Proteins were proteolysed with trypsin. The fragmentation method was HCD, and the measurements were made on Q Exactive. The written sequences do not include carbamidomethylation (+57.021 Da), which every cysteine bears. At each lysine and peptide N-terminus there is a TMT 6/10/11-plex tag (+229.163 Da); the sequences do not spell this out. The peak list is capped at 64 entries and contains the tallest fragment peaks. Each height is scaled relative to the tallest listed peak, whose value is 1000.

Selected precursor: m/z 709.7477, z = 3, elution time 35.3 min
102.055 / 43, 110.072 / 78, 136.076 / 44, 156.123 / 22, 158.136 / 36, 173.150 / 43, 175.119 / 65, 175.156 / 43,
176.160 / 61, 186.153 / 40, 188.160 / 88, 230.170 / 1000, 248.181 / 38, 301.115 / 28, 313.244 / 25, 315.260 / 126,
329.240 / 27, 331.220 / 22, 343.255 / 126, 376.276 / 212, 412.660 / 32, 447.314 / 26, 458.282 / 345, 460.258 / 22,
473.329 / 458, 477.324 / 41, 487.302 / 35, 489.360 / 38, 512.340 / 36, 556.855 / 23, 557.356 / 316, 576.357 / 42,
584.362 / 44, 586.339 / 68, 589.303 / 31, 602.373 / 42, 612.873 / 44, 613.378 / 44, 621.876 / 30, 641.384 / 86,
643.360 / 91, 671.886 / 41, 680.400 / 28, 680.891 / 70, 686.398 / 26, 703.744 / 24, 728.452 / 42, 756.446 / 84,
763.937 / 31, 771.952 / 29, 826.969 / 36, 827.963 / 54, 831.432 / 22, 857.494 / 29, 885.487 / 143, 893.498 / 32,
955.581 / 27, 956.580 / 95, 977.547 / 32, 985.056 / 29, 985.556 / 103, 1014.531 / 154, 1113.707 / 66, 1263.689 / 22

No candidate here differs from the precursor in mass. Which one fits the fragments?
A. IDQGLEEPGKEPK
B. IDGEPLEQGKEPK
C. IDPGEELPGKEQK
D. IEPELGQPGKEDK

A, sequence IDQGLEEPGKEPK. For the b and y ions, the match counts are 15 for A, 6 for B, 3 for C and 2 for D.

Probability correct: 99%
Fragment assignments: y1 (376.276), y2 (473.329), y3 (602.373), y6 (1113.707), y6++ (557.356), y7++ (621.876), y8++ (686.398), b1 (343.255), b2 (458.282), b3 (586.339), b4 (643.360), b5 (756.446), b6 (885.487), b7 (1014.531), b11++ (827.963), y3-H2O (584.362), y7-H2O++ (612.873), y11-NH3++ (826.969), a1 (315.260), a5 (728.452), a6 (857.494), p-H2O+++ (703.744), internal DQG (301.115), internal PGK (512.340), internal EPGK (641.384), imm E (102.055), whole tag (230.170), y7-H2O++ iso1 (613.378)